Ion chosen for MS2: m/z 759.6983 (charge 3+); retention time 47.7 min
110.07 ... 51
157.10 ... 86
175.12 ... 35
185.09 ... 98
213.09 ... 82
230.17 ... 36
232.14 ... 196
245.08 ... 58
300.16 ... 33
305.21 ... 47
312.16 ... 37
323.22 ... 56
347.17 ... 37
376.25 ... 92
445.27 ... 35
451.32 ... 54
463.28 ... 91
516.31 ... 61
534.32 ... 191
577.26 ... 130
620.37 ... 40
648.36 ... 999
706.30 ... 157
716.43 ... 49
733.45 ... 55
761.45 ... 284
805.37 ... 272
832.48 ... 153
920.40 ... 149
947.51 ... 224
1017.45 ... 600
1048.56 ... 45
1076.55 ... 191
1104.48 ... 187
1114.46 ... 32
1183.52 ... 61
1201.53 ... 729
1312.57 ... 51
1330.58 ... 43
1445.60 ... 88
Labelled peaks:
175.12  y_1 +R
232.14  y_2 +G
347.17  y_3 +D
577.26  y_5 +TE
706.30  y_6 +E
805.37  y_7 +V
920.40  y_8 +D
1017.45  y_9 +P
1104.48  y_10 +S
1201.53  y_11 +P
1330.58  y_12 +E
1445.60  y_13 +D
376.25  b_1 +(+304.21)-A
463.28  b_2 +S
534.32  b_3 +A
648.36  b_4 +N
761.45  b_5 +L
832.48  b_6 +A
947.51  b_7 +D
1076.55  b_8 +E
1183.52  y_11-H2O
1312.57  y_12-H2O
445.27  b_2-H2O
516.31  b_3-H2O
620.37  a_4
733.45  a_5
1048.56  a_8
157.10  PS-CO internal
185.09  PS internal
213.09  PD internal
245.08  DE internal
300.16  LAD internal
312.16  PDV internal
305.21  whole tag
Likeliest peptide: (+304.21)-ASANLADEPSPDVETEDGR
P(correct): 99%
Formula: C87[13C]7H150N24[15N]2O39; Theoretical neutral mass: 2276.0729 Da; Matched intensity: 95%; Cleavages seen: 17 of 18; Protein's organism: Rattus norvegicus; Precursor neutral mass: 2276.073 Da; Peptide ends: one end was not made by the enzyme

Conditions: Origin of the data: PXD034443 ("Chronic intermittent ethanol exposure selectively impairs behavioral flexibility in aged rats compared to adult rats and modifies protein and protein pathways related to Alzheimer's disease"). The sample was taken from Rattus norvegicus. Recorded for this sample: material: hippocampus; time: aged (70 weeks old at start); tmt mix: ethanol gavage and water gavage rats; fraction: 24. Enzyme: trypsin. Spectra were acquired on Q Exactive HF.